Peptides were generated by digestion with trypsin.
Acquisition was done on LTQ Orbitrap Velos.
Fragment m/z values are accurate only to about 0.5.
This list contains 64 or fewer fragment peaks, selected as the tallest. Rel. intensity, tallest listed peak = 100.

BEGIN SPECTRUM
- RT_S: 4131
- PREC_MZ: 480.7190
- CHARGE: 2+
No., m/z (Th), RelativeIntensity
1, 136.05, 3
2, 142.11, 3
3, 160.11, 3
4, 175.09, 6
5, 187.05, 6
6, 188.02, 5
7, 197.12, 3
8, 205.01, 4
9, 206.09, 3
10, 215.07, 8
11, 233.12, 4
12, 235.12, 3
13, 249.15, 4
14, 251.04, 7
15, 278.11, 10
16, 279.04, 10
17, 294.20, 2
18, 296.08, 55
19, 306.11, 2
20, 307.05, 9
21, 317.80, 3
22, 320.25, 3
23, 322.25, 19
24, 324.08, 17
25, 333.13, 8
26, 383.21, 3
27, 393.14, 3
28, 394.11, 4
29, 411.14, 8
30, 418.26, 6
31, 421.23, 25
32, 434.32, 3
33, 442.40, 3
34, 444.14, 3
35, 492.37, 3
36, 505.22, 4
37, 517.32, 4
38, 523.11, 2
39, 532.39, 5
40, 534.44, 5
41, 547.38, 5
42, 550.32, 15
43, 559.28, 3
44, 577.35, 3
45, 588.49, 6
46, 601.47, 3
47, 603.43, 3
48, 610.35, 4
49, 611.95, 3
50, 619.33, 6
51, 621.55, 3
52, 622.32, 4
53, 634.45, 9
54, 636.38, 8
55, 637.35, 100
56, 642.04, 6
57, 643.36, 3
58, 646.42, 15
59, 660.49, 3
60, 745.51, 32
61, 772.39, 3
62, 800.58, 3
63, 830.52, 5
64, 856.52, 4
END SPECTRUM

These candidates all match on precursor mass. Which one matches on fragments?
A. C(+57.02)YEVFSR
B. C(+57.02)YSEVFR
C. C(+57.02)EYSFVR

Option B: C(+57.02)YSEVFR. How many b and y ions match? 4 for A, 8 for B and 3 for C.

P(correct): 99%
What each peak is: y1 (175.09) | y2 (322.25) | y3 (421.23) | y4 (550.32) | y5 (637.35) | b2 (324.08) | b3 (411.14) | y4-18 (532.39) | y5-18 (619.33) | b2-18 (306.11) | b2-17 (307.05) | b3-18 (393.14) | a2 (296.08) | a3 (383.21) | Imm-Y (136.05)